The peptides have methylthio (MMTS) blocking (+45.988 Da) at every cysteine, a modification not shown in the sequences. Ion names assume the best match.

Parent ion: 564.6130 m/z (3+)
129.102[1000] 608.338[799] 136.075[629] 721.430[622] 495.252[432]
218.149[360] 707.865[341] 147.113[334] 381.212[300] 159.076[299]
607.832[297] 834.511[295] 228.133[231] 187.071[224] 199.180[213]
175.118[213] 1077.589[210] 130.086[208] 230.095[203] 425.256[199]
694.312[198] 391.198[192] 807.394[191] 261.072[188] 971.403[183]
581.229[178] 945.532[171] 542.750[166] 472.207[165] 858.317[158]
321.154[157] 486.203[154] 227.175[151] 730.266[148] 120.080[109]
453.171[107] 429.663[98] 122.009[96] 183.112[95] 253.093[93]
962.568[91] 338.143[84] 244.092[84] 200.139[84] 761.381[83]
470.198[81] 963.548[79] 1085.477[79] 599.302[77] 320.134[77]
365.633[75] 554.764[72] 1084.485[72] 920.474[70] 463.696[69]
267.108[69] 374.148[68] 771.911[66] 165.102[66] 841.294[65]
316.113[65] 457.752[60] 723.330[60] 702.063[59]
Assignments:
| m/z | ion |
|---|---|
| 122.01 | a1 |
| 129.10 | y1-H2O |
| 130.09 | y1-NH3 |
| 136.08 | imm. Y |
| 147.11 | y1 |
| 199.18 | int LL-CO |
| 200.14 | y2-H2O |
| 218.15 | y2 |
| 227.18 | int LL |
| 228.13 | int LN |
| 244.09 | int DQ |
| 253.09 | int HD |
| 261.07 | b2-NH3 |
| 267.11 | int EH |
| 320.13 | int AEH-H2O |
| 338.14 | int AEH |
| 365.63 | b6++ |
| 381.21 | y3 |
| 391.20 | int LNY |
| 429.66 | b7++ |
| 453.17 | int AEHD |
| 486.20 | b8++ |
| 495.25 | y4 |
| 542.75 | b9++ |
| 599.30 | b10++ |
| 607.83 | y10++ |
| 608.34 | y5 |
| 707.87 | y12++ |
| 721.43 | y6 |
| 730.27 | b6 |
| 771.91 | y13++ |
| 834.51 | y7 |
| 841.29 | b7-NH3 |
| 858.32 | b7 |
| 945.53 | y8-NH3 |
| 962.57 | y8 |
| 971.40 | b8 |
| 1077.59 | y9 |
| 1084.49 | b9 |
Peptide: CKAEHDQLLLNYAK
Certainty: confident, 99%
Modifications: only the fixed ones
Calculated monoisotopic mass: 1690.8171 Da
Bond coverage: 12 of 13
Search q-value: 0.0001
Protein: Lamin-B1 (LMNB1, P20700)
Taxon: Homo sapiens
Residues whose order the peaks leave open: A3-E4

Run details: The sample is from Homo sapiens. Conditions of this sample: strain: HEK293T; material: cells (anti-FLAG immunoprecipitate); time: 48 h after transfection; extract: glycine eluate, trypsin digest. Cleaved with trypsin. Instrument: Q Exactive; fragmentation: HCD.